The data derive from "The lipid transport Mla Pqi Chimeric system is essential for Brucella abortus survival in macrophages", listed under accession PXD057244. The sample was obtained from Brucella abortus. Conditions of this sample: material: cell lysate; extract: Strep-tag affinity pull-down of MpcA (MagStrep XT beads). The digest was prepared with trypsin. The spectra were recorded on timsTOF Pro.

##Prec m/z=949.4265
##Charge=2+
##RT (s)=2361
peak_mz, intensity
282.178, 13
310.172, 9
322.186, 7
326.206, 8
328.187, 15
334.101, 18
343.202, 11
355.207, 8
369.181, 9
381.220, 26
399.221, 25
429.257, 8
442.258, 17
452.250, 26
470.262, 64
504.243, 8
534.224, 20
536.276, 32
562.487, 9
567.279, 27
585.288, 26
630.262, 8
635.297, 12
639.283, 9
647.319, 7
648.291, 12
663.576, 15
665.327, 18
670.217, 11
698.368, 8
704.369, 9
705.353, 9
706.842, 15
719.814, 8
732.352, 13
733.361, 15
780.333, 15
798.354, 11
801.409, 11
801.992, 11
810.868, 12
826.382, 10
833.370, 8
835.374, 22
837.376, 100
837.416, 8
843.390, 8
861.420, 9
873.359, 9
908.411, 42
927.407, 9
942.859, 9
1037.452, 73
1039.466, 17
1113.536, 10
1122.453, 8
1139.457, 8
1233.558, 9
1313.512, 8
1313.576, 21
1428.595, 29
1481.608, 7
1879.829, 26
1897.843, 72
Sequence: EVVAADFEEAGDEDVFR (prob. 99%)
Formula: C82H120N20O32; Calculated mass: 1896.8378 Da; Precursor mass error: +0.4 ppm; Matched intensity: 58%; Bonds covered: 12 of 16; Protein match: DUF1476 domain-containing protein (BruAb1_0856, Q57DR2); Position in protein: 55-71; Taxon: Brucella abortus
Ions assigned: 322.186 = y2 +FR | 536.276 = y4 +DV | 665.327 = y5 +E | 837.376 = y7 +GD | 908.411 = y8 +A | 1037.452 = y9 +E | 1313.576 = y11 +FE | 1428.595 = y12 +D | 835.374 = y15^2 +VAA | 328.187 = b3 +EVV | 399.221 = b4 +A | 470.262 = b5 +A | 585.288 = b6 +D | 732.352 = b7 +F | 647.319 = y5-18 | 648.291 = y5-17 | 1481.608 = y13-18 | 310.172 = b3-18 | 452.250 = b5-18 | 567.279 = b6-18 | 843.390 = b8-18 | 1897.843 = precursor